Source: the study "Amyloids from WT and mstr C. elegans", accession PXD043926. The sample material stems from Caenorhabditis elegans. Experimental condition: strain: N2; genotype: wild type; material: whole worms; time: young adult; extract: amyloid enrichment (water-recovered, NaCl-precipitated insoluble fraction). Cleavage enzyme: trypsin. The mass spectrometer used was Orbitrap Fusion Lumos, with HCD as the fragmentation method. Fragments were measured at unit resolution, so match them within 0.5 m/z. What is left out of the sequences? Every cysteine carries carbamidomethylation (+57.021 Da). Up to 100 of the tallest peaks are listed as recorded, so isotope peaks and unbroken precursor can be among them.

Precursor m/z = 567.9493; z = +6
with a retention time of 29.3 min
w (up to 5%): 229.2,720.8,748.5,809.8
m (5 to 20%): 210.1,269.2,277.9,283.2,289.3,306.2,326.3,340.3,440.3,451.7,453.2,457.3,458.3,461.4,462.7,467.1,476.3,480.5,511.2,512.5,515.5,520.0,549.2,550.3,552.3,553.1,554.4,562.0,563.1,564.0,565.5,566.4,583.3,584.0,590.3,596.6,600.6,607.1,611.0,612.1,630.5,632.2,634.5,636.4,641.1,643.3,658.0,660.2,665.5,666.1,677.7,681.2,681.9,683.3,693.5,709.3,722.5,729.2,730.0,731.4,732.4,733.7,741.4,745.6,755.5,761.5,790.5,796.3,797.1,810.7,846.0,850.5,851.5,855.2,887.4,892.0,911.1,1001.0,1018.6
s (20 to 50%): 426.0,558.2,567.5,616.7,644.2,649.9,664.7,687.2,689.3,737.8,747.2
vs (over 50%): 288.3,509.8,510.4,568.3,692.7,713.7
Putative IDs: {"WAKAPPVEHFDRQHFVEYFPAHFYDLR": "very strong, 99%"}
Mods: none; Chemical formula: C164H220N42O39; Theoretical neutral mass: 3401.6523 Da; Precursor mass error: -0.0 ppm; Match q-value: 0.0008; Protein's organism: Caenorhabditis elegans; Observed mass: 3401.652 Da
Peak labels: 277.9 = b5++; 288.3 = y2+; 326.3 = b6++; 426.0 = y6++; 440.3 = b4-NH3+ or b8++; 457.3 = b4+; 458.3 = b4+ isotope; 509.8 = y8++; 554.4 = b5+; 616.7 = b15+++; 634.5 = b6-NH3+; 692.7 = b17+++; 713.7 = y5+; 747.2 = b18+++; 850.5 = y6+; 1018.6 = y8+